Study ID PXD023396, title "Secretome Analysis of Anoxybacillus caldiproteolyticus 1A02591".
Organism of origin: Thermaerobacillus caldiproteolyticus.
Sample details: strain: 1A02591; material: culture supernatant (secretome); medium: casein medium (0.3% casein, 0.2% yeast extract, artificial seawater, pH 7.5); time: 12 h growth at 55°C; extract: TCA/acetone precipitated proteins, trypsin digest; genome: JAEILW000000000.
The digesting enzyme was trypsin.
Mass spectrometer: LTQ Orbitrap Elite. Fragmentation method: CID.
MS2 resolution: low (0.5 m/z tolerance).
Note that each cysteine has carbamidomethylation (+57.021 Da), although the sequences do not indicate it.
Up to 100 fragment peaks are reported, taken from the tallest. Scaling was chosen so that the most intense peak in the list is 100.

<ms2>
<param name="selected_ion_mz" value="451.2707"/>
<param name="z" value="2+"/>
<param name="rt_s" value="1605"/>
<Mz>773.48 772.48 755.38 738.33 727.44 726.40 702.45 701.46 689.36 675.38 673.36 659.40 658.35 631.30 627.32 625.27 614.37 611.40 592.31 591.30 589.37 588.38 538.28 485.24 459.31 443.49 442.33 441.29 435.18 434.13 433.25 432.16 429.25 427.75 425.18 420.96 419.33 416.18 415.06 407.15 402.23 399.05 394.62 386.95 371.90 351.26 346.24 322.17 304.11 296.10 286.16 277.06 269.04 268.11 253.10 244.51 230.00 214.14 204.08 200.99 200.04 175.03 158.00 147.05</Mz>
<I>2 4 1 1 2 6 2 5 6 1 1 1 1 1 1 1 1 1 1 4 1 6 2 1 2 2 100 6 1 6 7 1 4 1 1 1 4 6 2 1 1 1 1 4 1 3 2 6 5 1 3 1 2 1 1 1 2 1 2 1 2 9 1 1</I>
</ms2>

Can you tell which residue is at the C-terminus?
K = lysine.

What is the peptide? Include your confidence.
EAIEIAKK - very strong

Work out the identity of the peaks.
286.16 a3 | 346.24 y3 | 351.26 y6^2+ | 386.95 y7^2+ | 441.29 y4-H2O | 442.33 parent-H2O^2+ | 459.31 y4 | 588.38 y5 | 589.37 y5 isotope | 701.46 y6 | 702.45 y6 isotope | 772.48 y7 | 773.48 y7 isotope

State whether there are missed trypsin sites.
1 left uncut: after K7.